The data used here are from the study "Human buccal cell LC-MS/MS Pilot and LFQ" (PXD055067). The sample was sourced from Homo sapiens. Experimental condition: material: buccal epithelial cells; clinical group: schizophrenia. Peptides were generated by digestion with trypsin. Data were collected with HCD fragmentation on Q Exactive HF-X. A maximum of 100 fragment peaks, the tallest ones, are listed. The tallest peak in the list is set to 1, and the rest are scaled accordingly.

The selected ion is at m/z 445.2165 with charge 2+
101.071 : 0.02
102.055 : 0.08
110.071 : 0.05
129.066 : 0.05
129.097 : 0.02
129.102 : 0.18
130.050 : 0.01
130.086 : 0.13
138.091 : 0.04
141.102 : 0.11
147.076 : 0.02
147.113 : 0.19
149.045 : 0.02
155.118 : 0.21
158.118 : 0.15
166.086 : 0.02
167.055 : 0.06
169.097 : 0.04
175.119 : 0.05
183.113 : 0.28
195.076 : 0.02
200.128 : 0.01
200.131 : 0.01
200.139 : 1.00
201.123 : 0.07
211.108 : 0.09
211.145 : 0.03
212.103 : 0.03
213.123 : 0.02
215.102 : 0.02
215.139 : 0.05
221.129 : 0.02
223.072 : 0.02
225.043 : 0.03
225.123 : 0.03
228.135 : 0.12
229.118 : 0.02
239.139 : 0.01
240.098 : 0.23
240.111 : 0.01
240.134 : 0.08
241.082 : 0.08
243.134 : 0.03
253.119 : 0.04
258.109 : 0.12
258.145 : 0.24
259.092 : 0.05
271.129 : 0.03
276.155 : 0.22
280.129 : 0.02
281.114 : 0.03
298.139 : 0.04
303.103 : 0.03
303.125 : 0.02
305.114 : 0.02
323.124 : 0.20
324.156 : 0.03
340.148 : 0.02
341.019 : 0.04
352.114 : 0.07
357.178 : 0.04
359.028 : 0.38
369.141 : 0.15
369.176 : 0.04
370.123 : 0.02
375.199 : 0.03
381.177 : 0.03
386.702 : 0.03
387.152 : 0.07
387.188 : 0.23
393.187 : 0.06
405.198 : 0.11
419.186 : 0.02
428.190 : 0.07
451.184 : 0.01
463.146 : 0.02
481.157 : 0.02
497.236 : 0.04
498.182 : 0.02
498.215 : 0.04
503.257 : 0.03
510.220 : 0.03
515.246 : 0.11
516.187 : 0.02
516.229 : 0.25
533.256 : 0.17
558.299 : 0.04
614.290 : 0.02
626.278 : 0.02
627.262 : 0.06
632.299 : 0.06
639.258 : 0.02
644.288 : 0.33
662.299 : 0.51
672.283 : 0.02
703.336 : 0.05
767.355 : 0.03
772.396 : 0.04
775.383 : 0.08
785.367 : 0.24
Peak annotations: y1 +K = 147.113, y2 +E = 276.155, y3 +E = 405.198, y4 +Q = 533.256, y5 +E = 662.299, y6 +L = 775.383, b2 +NL = 228.135, b3 +E = 357.178, y1-H2O = 129.102, y1-NH3 = 130.086, y2-H2O = 258.145, y3-H2O = 387.188, y4-H2O = 515.246, y4-NH3 = 516.229, y5-H2O = 644.288, b2-NH3 = 211.108, b3-NH3 = 340.148, a2 = 200.139, LE-CO internal = 215.139, LE-H2O internal = 225.123, EQ-H2O internal = 240.098, EE-H2O internal = 241.082, LE internal = 243.134, EQ internal = 258.109, EE internal = 259.092, EQE-H2O internal = 369.141, EQE internal = 387.152, immonium Q = 101.071, immonium E = 102.055
Match: NLEQEEK
Conf.: 99%
Other candidates: none
Modified residues: none
Molecular formula: C36H60N10O16
Share of listed intensity explained: 58%
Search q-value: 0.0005
Taxon: Homo sapiens